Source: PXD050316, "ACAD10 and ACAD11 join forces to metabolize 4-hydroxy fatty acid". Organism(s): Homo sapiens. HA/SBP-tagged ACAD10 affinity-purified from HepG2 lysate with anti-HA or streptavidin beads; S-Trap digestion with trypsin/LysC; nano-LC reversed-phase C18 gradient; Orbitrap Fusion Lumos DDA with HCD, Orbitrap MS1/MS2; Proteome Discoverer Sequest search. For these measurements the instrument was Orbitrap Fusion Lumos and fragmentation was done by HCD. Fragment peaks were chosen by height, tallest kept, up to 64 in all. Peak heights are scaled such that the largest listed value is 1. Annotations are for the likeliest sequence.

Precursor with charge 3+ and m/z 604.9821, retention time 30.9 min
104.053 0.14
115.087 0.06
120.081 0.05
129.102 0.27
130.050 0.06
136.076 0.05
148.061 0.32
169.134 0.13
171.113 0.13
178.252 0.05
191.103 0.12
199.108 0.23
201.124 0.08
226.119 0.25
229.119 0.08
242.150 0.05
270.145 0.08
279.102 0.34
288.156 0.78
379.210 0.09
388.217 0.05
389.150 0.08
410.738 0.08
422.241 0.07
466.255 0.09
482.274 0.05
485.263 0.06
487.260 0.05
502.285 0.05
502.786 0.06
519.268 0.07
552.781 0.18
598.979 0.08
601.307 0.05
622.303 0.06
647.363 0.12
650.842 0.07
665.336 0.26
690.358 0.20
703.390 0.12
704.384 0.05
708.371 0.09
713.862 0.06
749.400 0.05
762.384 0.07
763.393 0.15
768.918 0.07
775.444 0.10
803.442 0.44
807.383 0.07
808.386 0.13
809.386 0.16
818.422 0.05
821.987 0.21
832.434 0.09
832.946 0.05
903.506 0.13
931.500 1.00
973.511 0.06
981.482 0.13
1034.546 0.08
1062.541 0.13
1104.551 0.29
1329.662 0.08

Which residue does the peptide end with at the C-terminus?
A (alanine).

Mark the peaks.
288.156 is y3; 1104.551 is b11; 665.336 is b13++; 690.358 is b7-H2O; 552.781 is b11++; 763.393 is b15++; 104.053 is M immonium; 191.103 is y2; 708.371 is b7; 598.979 is precursor-H2O+++; 270.145 is y3-H2O; 1329.662 is b13; 422.241 is int(PQPV); 622.303 is int(PPAMPQ); 973.511 is b10; 713.862 is b14++; 601.307 is b12++; 482.274 is b5; 487.260 is b10++

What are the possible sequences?
- (-17.03)-QKGGKPEPPAMPQPVPTA - 99%

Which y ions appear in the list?
y2 and y3.

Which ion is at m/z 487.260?
The ion observed at m/z 487.260 is b10++. It represents the first 10 residues (QKGGKPEPPA), charge 2+.